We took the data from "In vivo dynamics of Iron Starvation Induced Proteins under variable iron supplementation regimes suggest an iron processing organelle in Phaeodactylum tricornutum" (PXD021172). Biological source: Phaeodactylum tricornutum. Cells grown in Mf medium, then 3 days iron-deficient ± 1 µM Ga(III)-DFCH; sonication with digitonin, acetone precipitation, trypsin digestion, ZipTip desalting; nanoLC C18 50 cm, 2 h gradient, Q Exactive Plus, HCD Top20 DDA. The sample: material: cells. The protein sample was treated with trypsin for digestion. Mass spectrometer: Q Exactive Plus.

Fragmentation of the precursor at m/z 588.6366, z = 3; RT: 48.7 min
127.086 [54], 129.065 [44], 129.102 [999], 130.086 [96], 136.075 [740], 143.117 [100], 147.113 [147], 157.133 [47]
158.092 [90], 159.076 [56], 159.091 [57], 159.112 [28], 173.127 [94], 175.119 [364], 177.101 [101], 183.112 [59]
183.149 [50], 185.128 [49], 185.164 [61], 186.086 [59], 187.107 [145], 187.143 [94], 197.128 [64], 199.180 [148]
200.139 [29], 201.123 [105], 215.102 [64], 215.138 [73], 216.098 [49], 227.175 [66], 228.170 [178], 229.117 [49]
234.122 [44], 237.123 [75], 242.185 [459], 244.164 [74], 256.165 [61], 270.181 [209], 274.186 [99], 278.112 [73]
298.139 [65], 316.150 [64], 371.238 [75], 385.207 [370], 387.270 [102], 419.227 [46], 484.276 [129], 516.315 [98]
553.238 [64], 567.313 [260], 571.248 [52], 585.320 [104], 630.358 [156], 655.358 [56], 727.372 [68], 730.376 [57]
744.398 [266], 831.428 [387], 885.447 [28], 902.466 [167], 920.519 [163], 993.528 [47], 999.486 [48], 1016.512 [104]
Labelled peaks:
175.12	y1 +R
274.19	y2 +V
387.27	y3 +L
516.32	y4 +E
630.36	y5 +N
744.40	y6 +N
831.43	y7 +S
902.47	y8 +A
1016.51	y9 +N
270.18	b2 +[Carbamidomethyl]-VL
385.21	b3 +D
484.28	b4 +V
585.32	b5 +T
158.09	y1-NH3
727.37	y6-NH3
885.45	y8-NH3
999.49	y9-NH3
567.31	b5-H2O
730.38	b6-H2O
129.10	a1
242.19	a2
159.08	internal AS
173.13	internal VT-CO
183.11	internal VT-H2O
186.09	internal NA
187.11	internal DV-CO
201.12	internal VT
215.10	internal DV
229.12	internal LD
278.11	internal YN
298.14	internal DVT-H2O
316.15	internal DVT
136.08	imm. Y
Putative IDs: {"[Carbamidomethyl]-VLDVTYNASNNELVR": 0.70}